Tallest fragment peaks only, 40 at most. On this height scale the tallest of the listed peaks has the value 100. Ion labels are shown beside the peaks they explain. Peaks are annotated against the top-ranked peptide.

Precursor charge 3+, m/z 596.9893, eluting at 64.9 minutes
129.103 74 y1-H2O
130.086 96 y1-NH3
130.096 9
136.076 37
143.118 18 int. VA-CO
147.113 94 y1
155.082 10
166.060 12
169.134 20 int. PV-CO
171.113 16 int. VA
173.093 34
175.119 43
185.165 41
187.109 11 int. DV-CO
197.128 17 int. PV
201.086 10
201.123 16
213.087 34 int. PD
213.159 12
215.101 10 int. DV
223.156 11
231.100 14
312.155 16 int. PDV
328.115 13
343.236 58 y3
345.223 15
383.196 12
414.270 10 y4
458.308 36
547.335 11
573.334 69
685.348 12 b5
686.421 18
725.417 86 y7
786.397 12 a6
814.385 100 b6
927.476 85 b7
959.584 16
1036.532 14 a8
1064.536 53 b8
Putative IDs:
* RFSFFELHPDVAPVK (high)
Chemical formula: C86H125N21O21
Intensity explained: 66%
Order not fixed by the main ion series: R1-F5, P9-V11, P13-V14

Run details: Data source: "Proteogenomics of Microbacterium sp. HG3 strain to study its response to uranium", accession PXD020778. The specimen is from Microbacterium sp. Proteins were digested with trypsin. The experiment used Q Exactive HF as its mass spectrometer.